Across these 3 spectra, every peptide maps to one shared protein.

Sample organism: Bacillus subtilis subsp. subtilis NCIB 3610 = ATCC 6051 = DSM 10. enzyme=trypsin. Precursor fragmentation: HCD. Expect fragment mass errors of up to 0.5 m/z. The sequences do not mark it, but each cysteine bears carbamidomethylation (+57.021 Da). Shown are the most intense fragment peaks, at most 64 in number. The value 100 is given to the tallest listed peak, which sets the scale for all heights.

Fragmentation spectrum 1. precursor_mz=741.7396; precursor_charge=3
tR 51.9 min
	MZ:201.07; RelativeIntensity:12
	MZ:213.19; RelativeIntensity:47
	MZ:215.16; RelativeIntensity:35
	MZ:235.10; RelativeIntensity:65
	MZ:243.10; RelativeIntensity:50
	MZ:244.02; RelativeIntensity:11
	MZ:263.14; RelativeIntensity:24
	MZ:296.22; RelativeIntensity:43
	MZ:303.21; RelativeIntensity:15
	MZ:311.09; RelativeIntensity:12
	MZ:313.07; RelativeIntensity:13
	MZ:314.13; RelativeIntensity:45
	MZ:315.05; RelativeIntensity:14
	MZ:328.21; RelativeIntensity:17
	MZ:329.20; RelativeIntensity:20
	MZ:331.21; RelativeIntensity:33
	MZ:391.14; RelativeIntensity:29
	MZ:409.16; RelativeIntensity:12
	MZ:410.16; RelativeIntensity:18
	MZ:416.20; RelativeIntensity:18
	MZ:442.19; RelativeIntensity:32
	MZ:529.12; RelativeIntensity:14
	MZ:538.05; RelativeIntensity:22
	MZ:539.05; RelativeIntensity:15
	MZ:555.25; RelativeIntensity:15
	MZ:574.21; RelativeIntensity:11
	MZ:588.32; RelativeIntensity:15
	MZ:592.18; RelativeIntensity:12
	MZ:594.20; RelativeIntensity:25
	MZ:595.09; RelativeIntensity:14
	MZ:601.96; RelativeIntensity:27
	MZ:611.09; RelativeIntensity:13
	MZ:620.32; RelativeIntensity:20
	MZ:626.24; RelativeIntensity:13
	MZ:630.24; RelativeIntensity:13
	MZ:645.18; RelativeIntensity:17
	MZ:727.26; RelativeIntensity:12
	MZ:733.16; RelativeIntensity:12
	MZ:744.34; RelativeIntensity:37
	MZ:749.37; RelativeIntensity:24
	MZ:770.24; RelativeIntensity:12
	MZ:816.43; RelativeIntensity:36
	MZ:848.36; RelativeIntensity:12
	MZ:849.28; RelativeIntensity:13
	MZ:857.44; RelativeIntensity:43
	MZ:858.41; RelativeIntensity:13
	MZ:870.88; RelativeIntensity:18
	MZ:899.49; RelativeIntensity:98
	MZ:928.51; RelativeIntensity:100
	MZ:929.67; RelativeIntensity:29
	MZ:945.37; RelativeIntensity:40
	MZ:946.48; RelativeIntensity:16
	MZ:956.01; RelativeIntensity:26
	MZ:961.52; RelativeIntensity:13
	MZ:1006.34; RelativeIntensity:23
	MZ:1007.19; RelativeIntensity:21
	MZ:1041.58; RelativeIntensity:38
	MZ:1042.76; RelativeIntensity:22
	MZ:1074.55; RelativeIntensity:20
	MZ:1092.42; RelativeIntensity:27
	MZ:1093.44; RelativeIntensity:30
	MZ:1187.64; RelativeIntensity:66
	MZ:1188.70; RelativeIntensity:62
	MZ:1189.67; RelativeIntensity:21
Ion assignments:
| m/z | ion |
|---|---|
| 303.21 | y2 |
| 416.20 | y3 |
| 620.32 | y5 |
| 749.37 | y6 |
| 848.36 | y7 |
| 961.52 | y8 |
| 1187.64 | y10 |
| 645.18 | y11++ |
| 770.24 | y13++ |
| 870.88 | y16++ |
| 1006.34 | y19++ |
| 213.19 | b2 |
| 314.13 | b3 |
| 296.22 | b3-H2O |
| 409.16 | b4-H2O |
| 1188.70 | y10 M+1 |
Interpretation: IVTIGGGSSYTPELVEGFIKR, probability 99%

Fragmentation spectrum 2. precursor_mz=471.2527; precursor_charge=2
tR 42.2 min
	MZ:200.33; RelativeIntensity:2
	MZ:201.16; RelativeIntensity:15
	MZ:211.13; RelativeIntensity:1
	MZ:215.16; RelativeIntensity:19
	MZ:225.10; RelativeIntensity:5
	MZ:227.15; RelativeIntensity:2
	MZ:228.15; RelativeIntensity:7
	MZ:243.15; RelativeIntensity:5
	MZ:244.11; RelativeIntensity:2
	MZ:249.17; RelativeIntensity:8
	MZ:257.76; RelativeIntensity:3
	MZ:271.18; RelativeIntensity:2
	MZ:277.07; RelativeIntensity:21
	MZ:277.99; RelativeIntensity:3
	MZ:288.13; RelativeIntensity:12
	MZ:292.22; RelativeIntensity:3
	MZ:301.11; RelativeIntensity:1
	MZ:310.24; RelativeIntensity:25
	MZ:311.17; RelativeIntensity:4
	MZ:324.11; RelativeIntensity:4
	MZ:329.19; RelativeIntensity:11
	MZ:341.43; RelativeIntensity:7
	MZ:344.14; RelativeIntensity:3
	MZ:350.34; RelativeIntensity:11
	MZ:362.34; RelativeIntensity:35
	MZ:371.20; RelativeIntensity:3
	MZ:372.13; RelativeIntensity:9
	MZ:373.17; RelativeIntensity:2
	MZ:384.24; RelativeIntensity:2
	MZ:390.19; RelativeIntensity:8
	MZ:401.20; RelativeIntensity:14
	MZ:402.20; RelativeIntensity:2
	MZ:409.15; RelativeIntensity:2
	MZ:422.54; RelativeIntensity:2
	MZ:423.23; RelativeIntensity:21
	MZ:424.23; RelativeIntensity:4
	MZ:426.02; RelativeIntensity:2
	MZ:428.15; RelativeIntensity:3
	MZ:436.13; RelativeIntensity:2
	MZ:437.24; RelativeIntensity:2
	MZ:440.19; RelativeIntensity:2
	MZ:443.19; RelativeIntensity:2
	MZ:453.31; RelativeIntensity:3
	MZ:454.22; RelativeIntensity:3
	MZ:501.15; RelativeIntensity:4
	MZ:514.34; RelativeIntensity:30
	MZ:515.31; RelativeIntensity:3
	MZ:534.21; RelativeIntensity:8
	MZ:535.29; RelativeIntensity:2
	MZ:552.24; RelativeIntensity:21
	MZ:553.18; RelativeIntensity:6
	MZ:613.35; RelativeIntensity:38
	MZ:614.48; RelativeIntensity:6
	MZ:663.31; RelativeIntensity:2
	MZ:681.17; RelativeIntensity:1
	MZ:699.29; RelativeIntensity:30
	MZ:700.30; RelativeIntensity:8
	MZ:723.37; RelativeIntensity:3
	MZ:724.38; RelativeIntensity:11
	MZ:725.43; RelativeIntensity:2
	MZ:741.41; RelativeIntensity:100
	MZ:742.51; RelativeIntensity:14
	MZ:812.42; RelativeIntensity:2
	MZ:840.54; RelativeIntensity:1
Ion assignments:
| m/z | ion |
|---|---|
| 310.24 | y2 |
| 423.23 | y3 |
| 552.24 | y4 |
| 699.29 | y5 |
| 350.34 | y5++ |
| 243.15 | b2 |
| 390.19 | b3 |
| 292.22 | y2-H2O |
| 534.21 | y4-H2O |
| 225.10 | b2-H2O |
| 372.13 | b3-H2O |
| 501.15 | b4-H2O |
| 215.16 | a2 |
| 362.34 | a3 |
| 373.17 | b3-H2O M+1 |
| 424.23 | y3 M+1 |
| 553.18 | y4 M+1 |
| 700.30 | y5 M+1 |
Interpretation: ELFELYK, probability 98%

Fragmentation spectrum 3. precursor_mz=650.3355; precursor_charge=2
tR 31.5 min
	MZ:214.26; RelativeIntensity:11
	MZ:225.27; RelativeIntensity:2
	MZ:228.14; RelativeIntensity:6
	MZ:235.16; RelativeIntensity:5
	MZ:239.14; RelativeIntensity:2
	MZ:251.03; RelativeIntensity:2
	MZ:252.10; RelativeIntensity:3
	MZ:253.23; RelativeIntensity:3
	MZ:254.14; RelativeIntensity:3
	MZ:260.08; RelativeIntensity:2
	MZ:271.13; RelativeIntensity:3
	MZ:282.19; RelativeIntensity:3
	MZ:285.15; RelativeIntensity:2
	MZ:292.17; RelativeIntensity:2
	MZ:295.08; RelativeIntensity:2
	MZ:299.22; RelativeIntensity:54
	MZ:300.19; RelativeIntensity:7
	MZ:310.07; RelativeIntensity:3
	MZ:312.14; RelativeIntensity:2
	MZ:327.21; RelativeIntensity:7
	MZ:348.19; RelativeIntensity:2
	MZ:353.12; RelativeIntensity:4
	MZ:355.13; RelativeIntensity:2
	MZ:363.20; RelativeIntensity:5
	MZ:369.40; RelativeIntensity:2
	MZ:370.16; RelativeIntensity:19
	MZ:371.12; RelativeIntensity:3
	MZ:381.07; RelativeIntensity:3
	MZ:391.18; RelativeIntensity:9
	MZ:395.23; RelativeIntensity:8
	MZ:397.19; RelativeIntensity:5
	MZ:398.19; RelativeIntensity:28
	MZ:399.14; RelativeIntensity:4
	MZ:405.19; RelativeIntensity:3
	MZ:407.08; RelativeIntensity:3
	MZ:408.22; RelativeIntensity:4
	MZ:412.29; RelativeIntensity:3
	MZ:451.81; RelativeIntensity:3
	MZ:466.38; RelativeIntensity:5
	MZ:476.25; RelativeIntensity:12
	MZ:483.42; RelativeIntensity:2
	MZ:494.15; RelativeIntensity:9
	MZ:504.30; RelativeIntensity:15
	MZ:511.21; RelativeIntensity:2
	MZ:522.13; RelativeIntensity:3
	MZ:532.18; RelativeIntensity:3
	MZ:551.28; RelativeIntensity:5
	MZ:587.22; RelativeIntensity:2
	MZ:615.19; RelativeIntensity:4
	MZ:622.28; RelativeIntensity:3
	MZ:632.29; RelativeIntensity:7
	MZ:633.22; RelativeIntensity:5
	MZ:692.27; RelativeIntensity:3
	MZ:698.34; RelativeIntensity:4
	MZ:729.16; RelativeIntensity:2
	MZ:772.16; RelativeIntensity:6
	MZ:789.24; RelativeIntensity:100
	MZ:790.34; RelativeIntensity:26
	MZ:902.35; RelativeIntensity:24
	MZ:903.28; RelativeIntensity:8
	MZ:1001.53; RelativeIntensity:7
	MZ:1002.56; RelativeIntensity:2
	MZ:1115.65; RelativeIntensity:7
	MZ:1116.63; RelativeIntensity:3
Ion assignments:
| m/z | ion |
|---|---|
| 312.14 | y2 |
| 532.18 | y4 |
| 692.27 | y5 |
| 789.24 | y6 |
| 395.23 | y6++ |
| 902.35 | y7 |
| 1001.53 | y8 |
| 1115.65 | y9 |
| 299.22 | b3 |
| 398.19 | b4 |
| 511.21 | b5 |
| 295.08 | y2-NH3 |
| 282.19 | b3-NH3 |
| 381.07 | b4-NH3 |
| 494.15 | b5-NH3 |
| 271.13 | a3 |
| 370.16 | a4 |
| 399.14 | b4 M+1 |
| 790.34 | y6 M+1 |
| 903.28 | y7 M+1 |
| 1002.56 | y8 M+1 |
| 1116.63 | y9 M+1 |
Interpretation: ALNVIPCGYHR, probability 99%

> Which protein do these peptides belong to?
Probable 6-phospho-beta-glucosidase (licH, P46320).

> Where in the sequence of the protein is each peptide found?
IVTIGGGSSYTPELVEGFIKR (7-27), ALNVIPCGYHR (248-258), ELFELYK (290-296).

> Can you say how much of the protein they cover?
The peptides include 39 of the 442 residues of the protein (9%).